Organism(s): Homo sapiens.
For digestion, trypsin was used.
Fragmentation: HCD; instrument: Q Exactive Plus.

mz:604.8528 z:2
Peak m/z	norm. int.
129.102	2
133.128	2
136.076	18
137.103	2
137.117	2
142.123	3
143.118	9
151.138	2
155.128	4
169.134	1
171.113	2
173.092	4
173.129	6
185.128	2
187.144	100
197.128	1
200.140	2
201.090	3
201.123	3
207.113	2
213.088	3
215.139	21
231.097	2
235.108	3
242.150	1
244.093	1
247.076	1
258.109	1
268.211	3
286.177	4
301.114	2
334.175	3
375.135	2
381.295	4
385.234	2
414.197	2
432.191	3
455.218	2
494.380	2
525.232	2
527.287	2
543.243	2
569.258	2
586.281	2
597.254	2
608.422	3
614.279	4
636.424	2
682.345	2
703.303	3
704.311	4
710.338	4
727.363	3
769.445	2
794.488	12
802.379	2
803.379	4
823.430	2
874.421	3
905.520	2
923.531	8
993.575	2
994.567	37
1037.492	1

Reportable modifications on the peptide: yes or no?
Yes. To report: a heavy SILAC label on K11.

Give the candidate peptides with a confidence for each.
TIAEGENLLLK[Label:13C(6)15N(2)], secure

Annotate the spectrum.
mz,ion
137.117,y1-H2O+
155.128,y1+
173.092,int. AE-CO
185.128,int. IA
187.144,a2+
197.128,b2-H2O+
201.090,int. AE
215.139,b2+
244.093,int. EN
258.109,int. AEG
268.211,y2+
286.177,b3+
301.114,int. GEN
381.295,y3+
414.197,int. GENL
494.380,y4+
608.422,y5+
794.488,y7+
905.520,y8-H2O+
923.531,y8+
994.567,y9+

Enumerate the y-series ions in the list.
y1, y2, y3, y4, y5, y7, y8 and y9.